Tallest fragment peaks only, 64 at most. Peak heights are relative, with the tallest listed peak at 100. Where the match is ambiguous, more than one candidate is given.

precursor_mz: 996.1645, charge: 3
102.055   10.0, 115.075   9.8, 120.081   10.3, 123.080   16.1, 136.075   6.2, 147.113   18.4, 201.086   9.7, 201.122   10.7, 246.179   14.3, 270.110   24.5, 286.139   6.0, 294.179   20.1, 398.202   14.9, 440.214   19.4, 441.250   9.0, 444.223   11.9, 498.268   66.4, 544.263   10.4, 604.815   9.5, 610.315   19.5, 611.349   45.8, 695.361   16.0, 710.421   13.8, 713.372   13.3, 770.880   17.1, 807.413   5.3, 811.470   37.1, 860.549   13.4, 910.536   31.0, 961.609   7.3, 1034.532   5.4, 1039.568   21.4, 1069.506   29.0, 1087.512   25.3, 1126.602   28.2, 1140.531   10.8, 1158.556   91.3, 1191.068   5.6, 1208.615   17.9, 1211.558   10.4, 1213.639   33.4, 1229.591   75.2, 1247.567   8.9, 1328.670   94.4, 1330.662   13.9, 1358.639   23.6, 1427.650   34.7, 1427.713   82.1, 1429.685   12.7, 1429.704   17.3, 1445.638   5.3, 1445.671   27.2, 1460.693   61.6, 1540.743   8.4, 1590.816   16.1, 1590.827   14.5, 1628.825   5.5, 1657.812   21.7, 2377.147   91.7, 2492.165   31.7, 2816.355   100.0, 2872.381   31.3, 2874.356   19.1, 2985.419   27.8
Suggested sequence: TGPAATTLSDTAAAESLVDSSEVTVIGFFK as its M+1 isotope (90%)
PTMs: none
Formula: C131H209N31O48
Explained intensity: 58%
Precursor neutral mass: 2985.472 Da (M+1 peak)
Order not fixed by the main ion series: T1-A5, T6-L8, S9-A12
Ion assignments:
102.06	imm. E
120.08	imm. F
147.11	y1
201.09	internal AE
201.12	internal LS
294.18	y2
398.20	b5
441.25	y3
498.27	y4
611.35	y5
695.36	b8-H2O
710.42	y6
713.37	b8
811.47	y7
910.54	y8
1039.57	y9
1069.51	b12-H2O
1087.51	b12
1126.60	y10
1140.53	b13-H2O
1158.56	b13
1213.64	y11
1229.59	b14
1328.67	y12
1358.64	b15
1427.65	b16-H2O
1427.71	y13
1445.67	b16
1540.74	b17-H2O
1657.81	b18

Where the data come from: The study's record names Homo sapiens and Mus musculus. The sample: method: HCD, Orbitrap MS/MS peak list (MaxQuant). Digestion enzyme: trypsin. Multiply charged fragments may be listed at their singly charged m/z, since the data were charge-deconvoluted.